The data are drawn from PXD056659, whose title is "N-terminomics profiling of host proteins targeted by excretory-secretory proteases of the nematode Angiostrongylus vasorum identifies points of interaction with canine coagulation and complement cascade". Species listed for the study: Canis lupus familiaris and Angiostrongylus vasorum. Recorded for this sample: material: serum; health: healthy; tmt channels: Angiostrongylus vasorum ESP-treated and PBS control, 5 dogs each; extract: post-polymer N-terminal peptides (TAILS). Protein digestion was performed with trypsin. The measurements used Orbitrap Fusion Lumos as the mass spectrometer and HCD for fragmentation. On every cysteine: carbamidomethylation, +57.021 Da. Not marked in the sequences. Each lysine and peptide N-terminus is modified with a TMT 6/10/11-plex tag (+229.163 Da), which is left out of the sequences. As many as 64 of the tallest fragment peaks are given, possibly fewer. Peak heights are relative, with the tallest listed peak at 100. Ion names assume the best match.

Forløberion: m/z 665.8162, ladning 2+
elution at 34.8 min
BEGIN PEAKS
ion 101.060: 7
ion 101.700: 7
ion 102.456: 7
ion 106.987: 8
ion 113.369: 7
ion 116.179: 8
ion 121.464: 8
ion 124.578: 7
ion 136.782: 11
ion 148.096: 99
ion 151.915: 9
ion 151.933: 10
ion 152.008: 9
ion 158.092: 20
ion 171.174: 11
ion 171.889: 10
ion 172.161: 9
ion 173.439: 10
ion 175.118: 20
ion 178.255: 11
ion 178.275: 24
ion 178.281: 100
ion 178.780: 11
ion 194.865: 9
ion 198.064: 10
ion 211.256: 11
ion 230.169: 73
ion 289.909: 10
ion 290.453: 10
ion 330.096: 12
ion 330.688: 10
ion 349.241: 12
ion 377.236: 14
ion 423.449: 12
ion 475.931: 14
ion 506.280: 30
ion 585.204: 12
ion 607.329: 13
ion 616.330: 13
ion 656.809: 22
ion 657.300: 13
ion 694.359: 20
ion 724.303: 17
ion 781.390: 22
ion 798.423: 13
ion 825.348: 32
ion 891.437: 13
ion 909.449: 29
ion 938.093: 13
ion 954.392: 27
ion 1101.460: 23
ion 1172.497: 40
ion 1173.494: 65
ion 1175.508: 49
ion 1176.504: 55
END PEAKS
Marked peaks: 158.092 [y1-NH3], 175.118 [y1], 230.169 [intact tag], 349.241 [a1], 377.236 [b1], 506.280 [b2], 607.329 [b3], 656.809 [prec-H2O 2+], 657.300 [prec-NH3 2+], 694.359 [b4], 724.303 [y6], 781.390 [b5], 825.348 [y7], 891.437 [b6-H2O], 909.449 [b6], 954.392 [y8]
Top candidate: FETSSQCSR (confidence 99%)
Chemical formula: C51[13C]4H88N15[15N]O20S
Calculated mass: 1329.6186 Da
Intensity explained: 33%
Bond coverage: 7 of 8
Measured neutral mass: 1329.618 Da
Specificity: one end was not made by the enzyme
Stretches of unproven order: C7-S8